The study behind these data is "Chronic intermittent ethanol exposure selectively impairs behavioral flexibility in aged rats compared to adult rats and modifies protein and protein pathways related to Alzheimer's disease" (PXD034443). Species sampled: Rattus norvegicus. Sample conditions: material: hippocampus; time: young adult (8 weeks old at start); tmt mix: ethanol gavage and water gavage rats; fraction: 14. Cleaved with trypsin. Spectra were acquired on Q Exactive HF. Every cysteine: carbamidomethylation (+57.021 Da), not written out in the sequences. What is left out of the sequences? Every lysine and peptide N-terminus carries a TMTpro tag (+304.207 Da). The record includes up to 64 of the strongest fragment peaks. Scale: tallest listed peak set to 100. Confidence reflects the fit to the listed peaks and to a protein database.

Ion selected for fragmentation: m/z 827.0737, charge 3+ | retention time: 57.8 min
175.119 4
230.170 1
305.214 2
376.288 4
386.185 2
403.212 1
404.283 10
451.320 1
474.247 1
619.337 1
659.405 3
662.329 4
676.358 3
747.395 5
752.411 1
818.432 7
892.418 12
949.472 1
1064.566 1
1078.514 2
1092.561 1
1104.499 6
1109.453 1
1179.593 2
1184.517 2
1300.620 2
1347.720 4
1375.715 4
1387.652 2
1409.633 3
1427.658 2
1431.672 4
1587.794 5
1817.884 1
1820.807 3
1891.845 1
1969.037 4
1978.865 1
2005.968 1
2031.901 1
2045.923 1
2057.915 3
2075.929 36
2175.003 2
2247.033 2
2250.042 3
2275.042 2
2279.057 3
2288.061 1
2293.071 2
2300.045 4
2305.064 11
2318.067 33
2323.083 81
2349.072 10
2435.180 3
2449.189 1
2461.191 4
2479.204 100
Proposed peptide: VPSAPGQESPVPDTESTAPMR with a sodium ion in place of a proton (+21.982 Da) (unlocalised) (highly likely, 90%)
Neutral mass: 2478.199 Da
Ion assignments: 175.12 y1, 305.21 whole tag, 376.29 a1, 386.19 y3-17, 403.21 y3, 404.28 b1, 474.25 y4, 659.41 b4, 662.33 y6, 892.42 y8, 1064.57 a8, 1092.56 b8, 1104.50 y10, 1179.59 b9, 1300.62 y12, 1347.72 a11, 1375.72 b11, 1387.65 y13, 1587.79 b13, 1817.88 b15, 1820.81 y17, 1891.85 y18, 1978.87 y19, 2005.97 b17, 2057.92 y20-18, 2075.93 y20, 2288.06 b20-17, 2479.20 precursor